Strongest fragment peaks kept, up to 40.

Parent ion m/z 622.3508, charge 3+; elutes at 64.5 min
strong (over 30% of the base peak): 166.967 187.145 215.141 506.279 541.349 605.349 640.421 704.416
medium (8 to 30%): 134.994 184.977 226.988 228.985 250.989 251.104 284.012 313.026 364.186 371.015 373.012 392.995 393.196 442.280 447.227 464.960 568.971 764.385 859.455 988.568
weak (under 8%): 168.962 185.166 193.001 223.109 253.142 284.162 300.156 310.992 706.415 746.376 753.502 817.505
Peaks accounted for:
a2	187.15
b2	215.14
internal SY-CO	223.11
internal SY	251.10
b3-H2O	284.16
internal IAD	300.16
y3	393.20
y4-CH4SO	442.28
b4-H2O	447.23
y4	506.28
y5-CH4SO	541.35
y5	605.35
y6-CH4SO	640.42
y6	704.42
b7-H2O	746.38
y7-CH4SO	753.50
b7	764.39
y7	817.51
b8-H2O	859.46
y9	988.57
Ranked matches:
- TISYIADIGNIVVLM[Oxidation]AR | 0.99
Modified residues: oxidation on M15
Monoisotopic mass: 1864.0128 Da
Share of listed intensity explained: 68%
Observed mass: 1864.031 Da

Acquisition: The analysed material came from Homo sapiens. The proteins were cleaved with trypsin. Note that fragmentation was by HCD.